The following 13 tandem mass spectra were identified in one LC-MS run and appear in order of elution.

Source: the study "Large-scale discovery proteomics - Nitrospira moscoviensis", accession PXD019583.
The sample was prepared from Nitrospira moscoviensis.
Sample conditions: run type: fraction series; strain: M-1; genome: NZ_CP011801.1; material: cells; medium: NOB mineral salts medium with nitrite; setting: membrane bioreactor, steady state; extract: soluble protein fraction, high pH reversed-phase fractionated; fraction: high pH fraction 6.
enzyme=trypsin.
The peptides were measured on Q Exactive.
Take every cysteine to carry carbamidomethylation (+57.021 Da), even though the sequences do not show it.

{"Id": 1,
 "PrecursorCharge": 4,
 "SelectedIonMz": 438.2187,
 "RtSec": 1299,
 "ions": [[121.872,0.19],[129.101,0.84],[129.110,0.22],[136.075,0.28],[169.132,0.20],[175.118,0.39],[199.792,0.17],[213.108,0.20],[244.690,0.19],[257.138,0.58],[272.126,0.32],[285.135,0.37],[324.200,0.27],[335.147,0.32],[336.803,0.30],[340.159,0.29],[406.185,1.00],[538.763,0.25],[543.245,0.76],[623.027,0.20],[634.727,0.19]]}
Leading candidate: HFGGKDHTTIIHACR
Confidence: 0.90
Could also be: none close
Annotated peaks:
ion	m/z
y3	406.19
y4	543.25
y6^3	257.14
y1	175.12
b2	285.14
y4^2	272.13
y2	335.15
int HTT	340.16
b10-H2O^2	538.76

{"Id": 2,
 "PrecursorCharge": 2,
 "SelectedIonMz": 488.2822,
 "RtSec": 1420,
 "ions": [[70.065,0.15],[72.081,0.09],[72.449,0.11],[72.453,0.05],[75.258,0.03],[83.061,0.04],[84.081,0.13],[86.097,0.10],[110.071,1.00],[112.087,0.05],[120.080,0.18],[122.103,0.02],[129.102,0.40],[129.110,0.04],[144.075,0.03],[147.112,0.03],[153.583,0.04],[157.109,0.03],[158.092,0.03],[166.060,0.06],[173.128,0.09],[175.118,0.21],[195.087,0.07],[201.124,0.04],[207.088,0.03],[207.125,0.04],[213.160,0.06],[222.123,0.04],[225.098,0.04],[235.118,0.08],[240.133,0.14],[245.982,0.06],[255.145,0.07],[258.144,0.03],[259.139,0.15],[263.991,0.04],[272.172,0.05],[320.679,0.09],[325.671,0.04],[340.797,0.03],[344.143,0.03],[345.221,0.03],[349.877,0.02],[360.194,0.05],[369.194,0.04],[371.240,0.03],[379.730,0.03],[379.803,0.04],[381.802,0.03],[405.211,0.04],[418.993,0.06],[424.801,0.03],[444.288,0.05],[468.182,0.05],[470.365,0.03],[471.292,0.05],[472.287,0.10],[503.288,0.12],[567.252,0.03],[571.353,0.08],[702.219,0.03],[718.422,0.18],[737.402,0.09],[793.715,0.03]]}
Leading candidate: EKFVTVPR
Confidence: 0.99
Could also be: none close
Annotated peaks:
ion	m/z
y1	175.12
y6	718.42
immonium F	120.08
immonium P	70.07
b2-H2O	240.13
immonium K-NH3	84.08
y4	472.29
immonium V	72.08
y5	571.35
y2-NH3	255.15
immonium R-NH3	112.09
y2	272.17
b3	405.21
y1-H2O	157.11
b2	258.14
y3	371.24
y1-NH3	158.09

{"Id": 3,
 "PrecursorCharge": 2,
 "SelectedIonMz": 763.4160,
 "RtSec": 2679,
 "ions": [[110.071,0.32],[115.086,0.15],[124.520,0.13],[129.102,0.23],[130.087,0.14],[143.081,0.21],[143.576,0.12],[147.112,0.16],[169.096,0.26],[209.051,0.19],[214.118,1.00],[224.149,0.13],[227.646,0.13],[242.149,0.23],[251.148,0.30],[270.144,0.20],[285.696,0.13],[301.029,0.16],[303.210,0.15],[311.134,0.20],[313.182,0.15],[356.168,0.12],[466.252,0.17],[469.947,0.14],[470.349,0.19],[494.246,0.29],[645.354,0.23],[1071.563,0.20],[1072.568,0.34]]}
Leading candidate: AAALQAQQVAQEAVK
Confidence: 0.90
Could also be: none close
Annotated peaks:
ion	m/z
b3	214.12
y1-H2O	129.10
y6	645.35
b2	143.08
y1	147.11
a2	115.09
y1-NH3	130.09

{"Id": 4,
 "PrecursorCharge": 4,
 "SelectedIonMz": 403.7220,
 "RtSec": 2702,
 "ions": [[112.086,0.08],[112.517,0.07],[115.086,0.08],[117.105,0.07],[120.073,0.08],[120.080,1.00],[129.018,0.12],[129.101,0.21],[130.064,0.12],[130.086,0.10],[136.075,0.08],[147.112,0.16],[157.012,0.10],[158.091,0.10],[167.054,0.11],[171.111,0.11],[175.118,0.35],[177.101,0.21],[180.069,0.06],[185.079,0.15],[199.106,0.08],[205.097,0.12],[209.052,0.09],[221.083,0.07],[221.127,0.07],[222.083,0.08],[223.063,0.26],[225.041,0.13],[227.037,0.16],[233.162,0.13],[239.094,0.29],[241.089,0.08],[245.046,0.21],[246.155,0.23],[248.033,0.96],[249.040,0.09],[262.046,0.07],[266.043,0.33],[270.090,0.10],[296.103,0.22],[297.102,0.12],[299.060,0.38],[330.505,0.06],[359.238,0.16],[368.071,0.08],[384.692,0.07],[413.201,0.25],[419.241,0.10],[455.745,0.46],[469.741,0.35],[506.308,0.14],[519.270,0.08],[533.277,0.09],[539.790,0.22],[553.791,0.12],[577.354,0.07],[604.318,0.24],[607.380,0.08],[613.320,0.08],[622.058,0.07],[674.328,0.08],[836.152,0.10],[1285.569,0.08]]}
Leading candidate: DRRPNEGLPAFIAR
Confidence: 0.99
Could also be: none close
Annotated peaks:
ion	m/z
immonium F	120.08
y1	175.12
b8^2	469.74
b7^2	413.20
y2	246.16
y3	359.24
y4	506.31
b10^2	553.79
y1-NH3	158.09
immonium R-NH3	112.09
b6^2	384.69
y5	577.35

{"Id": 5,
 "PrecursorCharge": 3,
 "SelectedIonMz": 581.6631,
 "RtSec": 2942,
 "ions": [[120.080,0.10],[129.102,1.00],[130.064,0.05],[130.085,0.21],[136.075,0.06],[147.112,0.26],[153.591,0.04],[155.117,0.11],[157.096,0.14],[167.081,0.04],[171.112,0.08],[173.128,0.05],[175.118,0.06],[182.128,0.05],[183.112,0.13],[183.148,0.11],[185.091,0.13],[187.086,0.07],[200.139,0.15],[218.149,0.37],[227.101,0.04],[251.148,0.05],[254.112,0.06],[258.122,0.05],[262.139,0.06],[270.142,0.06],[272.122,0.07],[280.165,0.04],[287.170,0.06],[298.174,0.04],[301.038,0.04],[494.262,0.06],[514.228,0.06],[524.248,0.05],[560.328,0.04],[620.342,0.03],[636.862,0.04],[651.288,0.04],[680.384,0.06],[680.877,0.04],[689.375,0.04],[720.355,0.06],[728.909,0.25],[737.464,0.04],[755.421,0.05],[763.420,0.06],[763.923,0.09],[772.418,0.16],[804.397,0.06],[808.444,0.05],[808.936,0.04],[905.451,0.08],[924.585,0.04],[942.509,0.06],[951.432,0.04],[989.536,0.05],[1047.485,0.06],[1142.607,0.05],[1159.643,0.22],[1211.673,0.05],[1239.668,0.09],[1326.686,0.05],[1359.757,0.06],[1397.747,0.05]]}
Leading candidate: KASPSLGLLRPEFEAK
Confidence: 0.99
Could also be: none close
Annotated peaks:
ion	m/z
y1-H2O	129.10
y2	218.15
y1	147.11
y13^2	728.91
y10	1159.64
y1-NH3	130.09
y14^2	772.42
b2	200.14
int SP-CO	157.10
b2-NH3	183.11
int SP	185.09
immonium F	120.08
b14^2 M+1	763.92
int LG	171.11
int SPS	272.12
b3-NH3	270.14
int SPS-H2O	254.11
y6	720.36
b14^2	763.42
y12^2	680.38
y4	494.26
b3	287.17
y12	1359.76
b2-H2O	182.13
y8	989.54
y10-NH3	1142.61
int PE	227.10
int PSL	298.17
int PSL-H2O	280.17
y11^2	636.86
int SP-H2O	167.08

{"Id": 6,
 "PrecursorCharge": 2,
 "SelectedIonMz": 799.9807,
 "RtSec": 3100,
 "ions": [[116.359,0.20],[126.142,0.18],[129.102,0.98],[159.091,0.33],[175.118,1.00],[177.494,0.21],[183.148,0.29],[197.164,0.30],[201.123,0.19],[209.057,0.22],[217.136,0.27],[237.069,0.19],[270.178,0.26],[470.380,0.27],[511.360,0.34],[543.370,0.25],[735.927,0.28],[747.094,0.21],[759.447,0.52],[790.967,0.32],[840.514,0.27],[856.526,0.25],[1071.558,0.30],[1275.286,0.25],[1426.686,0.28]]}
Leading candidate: KLVGILTDTDIVRR
Confidence: 0.90
Could also be: none close
Annotated peaks:
ion	m/z
y1	175.12
y6	759.45
b5	511.36
p-H2O^2	790.97
y9-NH3	1071.56
y13^2	735.93
b8	840.51
int LVG	270.18
y4	543.37

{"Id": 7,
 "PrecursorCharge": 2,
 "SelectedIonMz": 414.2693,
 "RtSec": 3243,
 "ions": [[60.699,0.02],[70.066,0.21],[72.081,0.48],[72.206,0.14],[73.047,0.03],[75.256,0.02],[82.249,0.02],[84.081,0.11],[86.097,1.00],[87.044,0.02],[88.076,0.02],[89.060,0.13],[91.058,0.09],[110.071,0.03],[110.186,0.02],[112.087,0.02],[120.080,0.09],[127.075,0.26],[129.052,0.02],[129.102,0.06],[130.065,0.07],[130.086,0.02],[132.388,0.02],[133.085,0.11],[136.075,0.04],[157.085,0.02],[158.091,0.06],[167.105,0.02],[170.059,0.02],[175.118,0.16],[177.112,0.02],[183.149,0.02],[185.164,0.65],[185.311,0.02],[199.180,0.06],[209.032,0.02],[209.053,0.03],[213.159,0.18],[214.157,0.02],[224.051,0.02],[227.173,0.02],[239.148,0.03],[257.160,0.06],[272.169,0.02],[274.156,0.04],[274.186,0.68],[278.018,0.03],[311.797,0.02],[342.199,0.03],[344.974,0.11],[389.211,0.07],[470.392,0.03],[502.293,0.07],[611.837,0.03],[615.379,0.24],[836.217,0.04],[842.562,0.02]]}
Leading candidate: LVLLDVR
Confidence: 0.99
Could also be: none close
Annotated peaks:
ion	m/z
immonium L/I	86.10
y2	274.19
a2	185.16
immonium V	72.08
y5	615.38
b2	213.16
y1	175.12
y4	502.29
y3	389.21
y2-NH3	257.16
y1-NH3	158.09
int LL-CO	199.18
int LLD	342.20
immonium R-NH3	112.09
int LL	227.17

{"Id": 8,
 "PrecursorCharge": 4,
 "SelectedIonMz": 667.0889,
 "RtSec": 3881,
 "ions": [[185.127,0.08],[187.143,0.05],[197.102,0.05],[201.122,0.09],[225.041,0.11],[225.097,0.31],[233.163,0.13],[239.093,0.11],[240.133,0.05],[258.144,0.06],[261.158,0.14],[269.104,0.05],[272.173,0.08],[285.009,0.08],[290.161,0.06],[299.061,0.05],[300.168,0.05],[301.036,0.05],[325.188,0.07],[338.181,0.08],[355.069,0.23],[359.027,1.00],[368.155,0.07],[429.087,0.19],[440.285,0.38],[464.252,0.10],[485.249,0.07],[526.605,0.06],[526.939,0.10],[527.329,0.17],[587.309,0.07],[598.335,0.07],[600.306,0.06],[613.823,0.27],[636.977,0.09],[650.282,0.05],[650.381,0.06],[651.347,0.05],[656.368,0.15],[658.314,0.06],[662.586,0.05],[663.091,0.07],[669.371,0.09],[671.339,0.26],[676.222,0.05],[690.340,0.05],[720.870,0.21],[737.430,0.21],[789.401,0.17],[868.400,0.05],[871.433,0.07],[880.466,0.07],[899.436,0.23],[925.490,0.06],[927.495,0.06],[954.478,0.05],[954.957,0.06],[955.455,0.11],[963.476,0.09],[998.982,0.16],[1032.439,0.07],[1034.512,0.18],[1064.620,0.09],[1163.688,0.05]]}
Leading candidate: HSLFLAAQGYHVDAIDRDEPALAR
Confidence: 0.99
Could also be: none close
Annotated peaks:
ion	m/z
b2	225.10
y11^2	613.82
y12^2	671.34
y16^2	899.44
y13^2	720.87
y19^2	1034.51
y5	527.33
y14^2	789.40
y18^2	998.98
y6	656.37
y17-NH3^2 M+1	955.46
y14^3 M+1	526.94
y8^2	464.25
y17^2	963.48
b6	669.37
b3	338.18
b5	598.34
b4	485.25
y17-NH3^2	954.96
y14^3	526.61
b9	925.49
y8	927.50
a2	197.10
y17-H2O^2	954.48
p-H2O^4	662.59

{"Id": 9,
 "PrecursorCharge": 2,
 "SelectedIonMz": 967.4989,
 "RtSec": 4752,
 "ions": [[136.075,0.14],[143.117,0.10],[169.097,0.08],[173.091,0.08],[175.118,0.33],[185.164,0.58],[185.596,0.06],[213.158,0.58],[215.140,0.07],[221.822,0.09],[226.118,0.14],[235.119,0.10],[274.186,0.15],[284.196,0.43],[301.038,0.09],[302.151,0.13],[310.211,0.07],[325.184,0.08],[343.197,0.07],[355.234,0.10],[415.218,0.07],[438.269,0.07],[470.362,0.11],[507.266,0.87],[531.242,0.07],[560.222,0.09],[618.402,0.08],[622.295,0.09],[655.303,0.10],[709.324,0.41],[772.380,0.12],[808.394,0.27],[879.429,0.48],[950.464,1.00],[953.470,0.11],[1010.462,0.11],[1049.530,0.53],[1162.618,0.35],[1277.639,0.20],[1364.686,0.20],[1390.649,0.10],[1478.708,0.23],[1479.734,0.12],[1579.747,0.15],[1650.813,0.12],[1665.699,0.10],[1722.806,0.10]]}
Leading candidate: VIAATNSDLVAAVSDGQFR
Confidence: 0.99
Could also be: none close
Annotated peaks:
ion	m/z
y9	950.46
y4	507.27
b2	213.16
a2	185.16
y10	1049.53
y8	879.43
b3	284.20
y6	709.32
y11	1162.62
y1	175.12
y7	808.39
y14	1478.71
y12	1277.64
y13	1364.69
y15	1579.75
y16	1650.81
b8	772.38
b4	355.23
y5	622.30
int AT	173.09
b5-H2O	438.27
int SDLV	415.22

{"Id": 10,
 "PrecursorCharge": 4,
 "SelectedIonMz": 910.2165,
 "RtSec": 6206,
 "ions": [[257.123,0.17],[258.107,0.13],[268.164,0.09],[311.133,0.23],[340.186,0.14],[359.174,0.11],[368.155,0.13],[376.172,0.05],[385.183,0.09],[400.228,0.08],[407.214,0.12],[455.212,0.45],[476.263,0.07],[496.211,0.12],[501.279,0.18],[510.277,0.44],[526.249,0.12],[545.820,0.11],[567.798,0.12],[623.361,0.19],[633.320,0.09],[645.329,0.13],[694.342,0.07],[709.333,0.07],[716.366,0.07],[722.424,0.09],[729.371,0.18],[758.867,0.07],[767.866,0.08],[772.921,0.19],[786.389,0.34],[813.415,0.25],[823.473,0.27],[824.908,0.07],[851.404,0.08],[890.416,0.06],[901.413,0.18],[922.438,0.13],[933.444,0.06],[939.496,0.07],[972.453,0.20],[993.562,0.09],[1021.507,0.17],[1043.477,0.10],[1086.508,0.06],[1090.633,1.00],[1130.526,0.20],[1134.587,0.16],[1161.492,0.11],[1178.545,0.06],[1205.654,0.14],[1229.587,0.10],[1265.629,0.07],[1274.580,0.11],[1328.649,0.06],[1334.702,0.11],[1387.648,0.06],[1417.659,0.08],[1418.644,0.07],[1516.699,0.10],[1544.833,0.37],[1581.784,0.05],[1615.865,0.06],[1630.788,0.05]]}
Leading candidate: EQAGQPAGLHPYDAVLMMLAPLEDPGLTVLPTHR
Confidence: 0.90
Could also be: none close
Annotated peaks:
ion	m/z
y10	1090.63
int PLED	455.21
y4	510.28
y14	1544.83
y7	823.47
b3-H2O	311.13
b10-NH3	972.45
y5	623.36
y14^2	772.92
int QAG	257.12
y11	1205.65
int PLE	340.19
b4-H2O	368.16
b2	258.11
b5-H2O	496.21
y10^2	545.82
y12	1334.70
b15-H2O	1516.70
int QAGQ	385.18
y6	722.42
int PGL	268.16
b15^2	767.87
b14-H2O	1417.66
b14-H2O^2	709.33
b14-NH3	1418.64
b15-H2O^2	758.87
y15	1615.87
b16-NH3	1630.79
int LMM	376.17

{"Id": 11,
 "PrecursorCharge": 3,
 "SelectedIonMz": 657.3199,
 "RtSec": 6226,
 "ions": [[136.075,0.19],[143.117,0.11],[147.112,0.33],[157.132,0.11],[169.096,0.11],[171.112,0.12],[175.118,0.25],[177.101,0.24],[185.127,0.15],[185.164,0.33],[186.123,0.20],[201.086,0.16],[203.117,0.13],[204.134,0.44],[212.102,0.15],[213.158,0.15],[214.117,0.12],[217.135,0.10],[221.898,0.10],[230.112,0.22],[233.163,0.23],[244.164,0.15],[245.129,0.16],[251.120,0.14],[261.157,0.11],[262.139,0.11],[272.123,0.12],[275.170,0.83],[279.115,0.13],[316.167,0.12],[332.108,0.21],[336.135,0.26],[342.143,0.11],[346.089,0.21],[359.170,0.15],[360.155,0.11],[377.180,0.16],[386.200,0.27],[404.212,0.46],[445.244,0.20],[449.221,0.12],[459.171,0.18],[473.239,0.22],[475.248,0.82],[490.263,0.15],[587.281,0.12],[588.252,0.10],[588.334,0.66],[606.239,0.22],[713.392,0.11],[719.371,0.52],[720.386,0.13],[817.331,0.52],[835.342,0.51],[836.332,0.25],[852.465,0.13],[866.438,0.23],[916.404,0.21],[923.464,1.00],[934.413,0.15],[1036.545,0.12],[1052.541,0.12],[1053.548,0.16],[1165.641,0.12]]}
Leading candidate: QTFIDDDVLGFMLAEAGK
Confidence: 0.99
Could also be: none close
Annotated peaks:
ion	m/z
y9	923.46
y3	275.17
y5	475.25
y6	588.33
b7-H2O	817.33
y7	719.37
b7	835.34
y4	404.21
y2	204.13
y1	147.11
int VL-CO	185.16
y4-H2O	386.20
int GFM	336.14
y8	866.44
int FI-CO	233.16
b4-NH3	473.24
b2	230.11
int DDD	346.09
b8-H2O	916.40
y2-H2O	186.12
int IDDD	459.17
b3	377.18
int ML	245.13
int AE	201.09
b2-H2O	212.10
int LA	185.13
int VL	213.16
b4	490.26
b3-H2O	359.17
b8	934.41
int FM-CO	251.12
int FM	279.12
int AEA	272.12
b5-H2O	587.28
y10	1036.55
int LGFM	449.22
int MLA	316.17
int LG	171.11
b3-NH3	360.16
int FI	261.16
int LA-CO	157.13
int LG-CO	143.12
int ML-CO	217.14

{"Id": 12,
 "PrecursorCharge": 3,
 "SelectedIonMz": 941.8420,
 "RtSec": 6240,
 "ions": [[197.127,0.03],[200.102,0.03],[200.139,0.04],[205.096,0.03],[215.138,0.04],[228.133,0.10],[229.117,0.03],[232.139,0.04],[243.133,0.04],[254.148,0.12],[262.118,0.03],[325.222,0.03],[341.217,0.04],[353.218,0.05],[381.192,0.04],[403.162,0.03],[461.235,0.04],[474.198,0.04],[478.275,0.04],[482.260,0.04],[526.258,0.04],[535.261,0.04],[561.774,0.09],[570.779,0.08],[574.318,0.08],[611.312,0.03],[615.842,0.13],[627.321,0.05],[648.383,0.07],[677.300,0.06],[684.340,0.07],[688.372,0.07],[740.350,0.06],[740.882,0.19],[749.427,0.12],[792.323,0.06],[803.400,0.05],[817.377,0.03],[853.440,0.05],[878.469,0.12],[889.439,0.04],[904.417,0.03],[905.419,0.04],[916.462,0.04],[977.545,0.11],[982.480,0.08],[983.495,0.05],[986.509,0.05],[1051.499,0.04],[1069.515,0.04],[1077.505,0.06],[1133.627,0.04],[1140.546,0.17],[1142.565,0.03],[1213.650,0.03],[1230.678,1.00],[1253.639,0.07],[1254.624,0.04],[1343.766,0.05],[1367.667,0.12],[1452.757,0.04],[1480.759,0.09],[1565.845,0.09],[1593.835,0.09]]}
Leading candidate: IDRPEELESALNLIPGVVETGLFVGR
Confidence: 0.99
Could also be: none close
Annotated peaks:
ion	m/z
y12	1230.68
b13^2	740.88
b10	1140.55
y12^2	615.84
y7	749.43
b12	1367.67
int PGV	254.15
y8	878.47
y9	977.55
int LN	228.13
b14	1593.84
b13	1480.76
a14	1565.85
b10-H2O^2	561.77
b8	982.48
b10^2	570.78
y6	648.38
b12^2	684.34
b11	1253.64
b6	740.35
y13	1343.77
b7	853.44
int PGVV	353.22
b11^2	627.32
y11	1133.63
b9	1069.52
a13	1452.76
b9-H2O^2	526.26
b9^2	535.26
y2	232.14
int LNL	341.22
int EL-CO	215.14
b9-H2O	1051.50
int EL	243.13
int PGVVE	482.26
y4	478.28
int LN-CO	200.14
b5	611.31
b2	229.12
y12-NH3	1213.65

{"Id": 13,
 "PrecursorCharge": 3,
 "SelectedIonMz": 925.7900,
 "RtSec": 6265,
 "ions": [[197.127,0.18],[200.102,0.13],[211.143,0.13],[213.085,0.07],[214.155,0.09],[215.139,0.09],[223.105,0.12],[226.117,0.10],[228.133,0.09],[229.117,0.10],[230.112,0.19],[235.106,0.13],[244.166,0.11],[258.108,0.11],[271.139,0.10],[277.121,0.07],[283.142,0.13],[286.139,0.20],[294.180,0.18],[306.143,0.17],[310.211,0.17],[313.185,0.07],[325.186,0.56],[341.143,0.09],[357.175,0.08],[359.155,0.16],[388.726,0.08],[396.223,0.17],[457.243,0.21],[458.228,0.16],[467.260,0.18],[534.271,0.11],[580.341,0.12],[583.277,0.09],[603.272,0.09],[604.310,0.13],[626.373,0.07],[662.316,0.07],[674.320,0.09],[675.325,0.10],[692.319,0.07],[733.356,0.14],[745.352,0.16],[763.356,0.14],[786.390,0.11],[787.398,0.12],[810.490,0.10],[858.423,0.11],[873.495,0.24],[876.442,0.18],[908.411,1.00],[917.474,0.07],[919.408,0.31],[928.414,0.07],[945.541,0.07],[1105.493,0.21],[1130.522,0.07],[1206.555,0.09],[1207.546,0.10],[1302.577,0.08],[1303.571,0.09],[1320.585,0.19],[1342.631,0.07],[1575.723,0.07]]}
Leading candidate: TAGEVYAALPVQAAINTWGEEFYFK
Confidence: 0.99
Could also be: none close
Annotated peaks:
ion	m/z
int PVQ	325.19
y7	919.41
y3	457.24
y8	1105.49
int GEV	286.14
y10	1320.59
b3	230.11
y2	294.18
int PVQAA	467.26
b9	876.44
int PVQA	396.22
int YAA	306.14
int LPV	310.21
b8-H2O	745.35
b5	458.23
b4	359.16
b8	763.36
y5	733.36
y4	604.31
int PVQAAI	580.34
b9-H2O	858.42
int AGE	258.11
int QAA	271.14
b7-H2O	674.32
y9	1206.56
y10-NH3	1303.57
b4-H2O	341.14
b6-H2O	603.27
y10-H2O	1302.58
int AGEV	357.18
y13	1575.72
b7	692.32